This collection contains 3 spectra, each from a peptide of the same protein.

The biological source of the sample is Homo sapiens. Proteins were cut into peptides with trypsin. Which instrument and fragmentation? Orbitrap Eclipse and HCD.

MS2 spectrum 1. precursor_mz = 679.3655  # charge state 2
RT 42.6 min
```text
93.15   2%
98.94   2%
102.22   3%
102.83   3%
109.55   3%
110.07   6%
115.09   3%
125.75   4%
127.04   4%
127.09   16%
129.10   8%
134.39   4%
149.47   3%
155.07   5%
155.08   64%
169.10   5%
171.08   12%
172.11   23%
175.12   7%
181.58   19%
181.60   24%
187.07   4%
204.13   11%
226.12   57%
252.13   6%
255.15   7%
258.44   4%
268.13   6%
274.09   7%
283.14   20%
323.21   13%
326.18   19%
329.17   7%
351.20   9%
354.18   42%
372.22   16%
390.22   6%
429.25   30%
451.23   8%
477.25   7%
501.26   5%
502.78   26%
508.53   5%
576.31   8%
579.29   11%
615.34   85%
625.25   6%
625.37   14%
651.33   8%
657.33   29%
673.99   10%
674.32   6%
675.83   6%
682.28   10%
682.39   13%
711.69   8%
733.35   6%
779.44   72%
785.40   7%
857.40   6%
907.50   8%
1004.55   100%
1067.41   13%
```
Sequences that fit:
1. GAPGAPGAPGPVGPAGK: 99%
Fragment assignments: 127.09: PG-CO internal | 129.10: y1-H2O | 155.08: PG internal | 169.10: AP internal | 204.13: y2 | 226.12: b3 | 252.13: PGP internal | 283.14: b4 | 326.18: a5 | 351.20: PGPV internal | 354.18: b5 | 372.22: y4 | 390.22: y9²⁺ | 429.25: y5 | 451.23: b6 | 502.78: y12²⁺ | 579.29: b8 | 615.34: y15²⁺ | 625.37: y7 | 682.39: y8 | 779.44: y9 | 907.50: y11 | 1004.55: y12

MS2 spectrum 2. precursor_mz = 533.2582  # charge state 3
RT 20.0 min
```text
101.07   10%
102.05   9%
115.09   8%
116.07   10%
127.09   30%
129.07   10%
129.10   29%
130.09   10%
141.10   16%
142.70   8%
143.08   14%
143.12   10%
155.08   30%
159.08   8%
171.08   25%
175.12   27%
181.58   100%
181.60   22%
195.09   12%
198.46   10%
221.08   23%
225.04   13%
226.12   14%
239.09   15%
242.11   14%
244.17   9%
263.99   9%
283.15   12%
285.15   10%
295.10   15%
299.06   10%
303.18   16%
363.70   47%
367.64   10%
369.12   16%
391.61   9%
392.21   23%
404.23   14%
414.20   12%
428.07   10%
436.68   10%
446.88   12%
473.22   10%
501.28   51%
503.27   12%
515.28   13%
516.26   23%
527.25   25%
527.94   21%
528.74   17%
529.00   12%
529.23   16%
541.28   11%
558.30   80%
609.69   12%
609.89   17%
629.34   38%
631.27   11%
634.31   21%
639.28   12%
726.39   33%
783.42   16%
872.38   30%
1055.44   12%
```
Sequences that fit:
1. GDKGESGPSGPAGPTGAR: 99%
Fragment assignments: 102.05: E immonium | 171.08: b4-NH3²⁺ | 175.12: y1 | 226.12: GPA internal | 242.11: SGP internal | 303.18: y3 | 363.70: y8²⁺ | 392.21: y9²⁺ | 404.23: y4 | 501.28: y5 | 527.25: parent-H2O³⁺ | 558.30: y6 | 629.34: y7 | 631.27: b7 | 726.39: y8 | 783.42: y9 | 872.38: b10

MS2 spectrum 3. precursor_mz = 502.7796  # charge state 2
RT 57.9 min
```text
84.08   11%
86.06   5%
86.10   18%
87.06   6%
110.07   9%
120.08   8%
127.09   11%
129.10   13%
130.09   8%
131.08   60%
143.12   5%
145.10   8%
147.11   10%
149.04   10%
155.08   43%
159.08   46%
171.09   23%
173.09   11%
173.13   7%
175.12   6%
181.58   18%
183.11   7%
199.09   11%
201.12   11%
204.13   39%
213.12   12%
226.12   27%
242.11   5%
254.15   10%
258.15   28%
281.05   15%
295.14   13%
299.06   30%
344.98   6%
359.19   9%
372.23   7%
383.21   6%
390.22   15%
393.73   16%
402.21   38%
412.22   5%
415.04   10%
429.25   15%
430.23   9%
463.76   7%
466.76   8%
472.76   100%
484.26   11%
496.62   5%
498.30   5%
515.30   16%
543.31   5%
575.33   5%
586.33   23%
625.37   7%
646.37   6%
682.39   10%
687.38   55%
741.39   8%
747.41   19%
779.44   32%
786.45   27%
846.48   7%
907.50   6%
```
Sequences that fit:
1. PGAPGPVGPAGK: 99%
Fragment assignments: 84.08: K-NH3 immonium | 127.09: a2 | 129.10: y1-H2O | 130.09: y1-NH3 | 147.11: y1 | 155.08: b2 | 204.13: y2 | 226.12: b3 | 254.15: GPV internal | 258.15: y3-NH3 | 372.23: y4 | 390.22: y9²⁺ | 412.22: y5-NH3 | 429.25: y5 | 625.37: y7 | 682.39: y8 | 779.44: y9 | 907.50: y11

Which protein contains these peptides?
Collagen alpha-1(I) chain (COL1A1, P02452).

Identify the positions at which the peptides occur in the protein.
GDKGESGPSGPAGPTGAR (779-796), GAPGAPGAPGPVGPAGK (1046-1062), PGAPGPVGPAGK (1051-1062).

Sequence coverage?
The sequence coverage is 35 of 1464 residues, equal to 2%.